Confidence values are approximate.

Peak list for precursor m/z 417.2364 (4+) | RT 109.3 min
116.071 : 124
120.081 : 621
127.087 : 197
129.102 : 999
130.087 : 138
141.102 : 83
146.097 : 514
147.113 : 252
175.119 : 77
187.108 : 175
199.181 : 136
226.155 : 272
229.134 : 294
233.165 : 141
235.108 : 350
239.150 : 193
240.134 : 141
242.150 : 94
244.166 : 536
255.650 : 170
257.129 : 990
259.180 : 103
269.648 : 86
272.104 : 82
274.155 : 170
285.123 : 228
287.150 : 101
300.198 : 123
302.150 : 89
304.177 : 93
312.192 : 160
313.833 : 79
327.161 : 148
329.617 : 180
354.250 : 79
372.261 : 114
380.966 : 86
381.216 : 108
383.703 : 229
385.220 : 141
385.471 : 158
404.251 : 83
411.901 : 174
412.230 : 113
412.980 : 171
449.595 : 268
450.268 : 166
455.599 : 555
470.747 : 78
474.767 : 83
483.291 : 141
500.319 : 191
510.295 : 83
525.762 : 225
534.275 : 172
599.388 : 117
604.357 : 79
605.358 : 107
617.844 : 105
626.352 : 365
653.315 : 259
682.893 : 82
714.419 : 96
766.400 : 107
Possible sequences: {"(+26.02)-QFLFRPHDVQKPK": 0.85}
Monoisotopic mass: 1664.9151 Da | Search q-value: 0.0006
Fragment assignments: y_1 = 147.113, y_2 = 244.166, y_3 = 372.261, y_4 = 500.319, y_5 = 599.388, y_5^2+ = 300.198, y_6 = 714.419, y_8^2+ = 474.767, y_10^2+ = 626.352, y_11^2+ = 682.893, y_11^3+ = 455.599, b_2 = 302.150, b_8^2+ = 534.275, y_1-H2O = 129.102, y_1-NH3 = 130.087, y_2-H2O = 226.155, y_3-H2O = 354.250, y_4-NH3 = 483.291, y_4-NH3^2+ = 242.150, y_10-NH3^2+ = 617.844, b_2-NH3 = 285.123, b_8-NH3^2+ = 525.762, a_1 = 127.087, a_2 = 274.155, parent-NH3^4+ = 412.980, Imm-F = 120.081

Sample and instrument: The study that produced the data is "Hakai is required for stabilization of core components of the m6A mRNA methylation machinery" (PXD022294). The sample comes from Drosophila melanogaster. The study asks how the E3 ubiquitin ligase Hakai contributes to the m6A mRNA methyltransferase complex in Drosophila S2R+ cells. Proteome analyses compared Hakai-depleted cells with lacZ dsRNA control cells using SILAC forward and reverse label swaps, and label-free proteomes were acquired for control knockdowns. Sample conditions: strain: S2R+; material: cells; genotype: control knockdown (lacZ dsRNA). Cleaved with trypsin. Acquisition: HCD on Q Exactive Plus.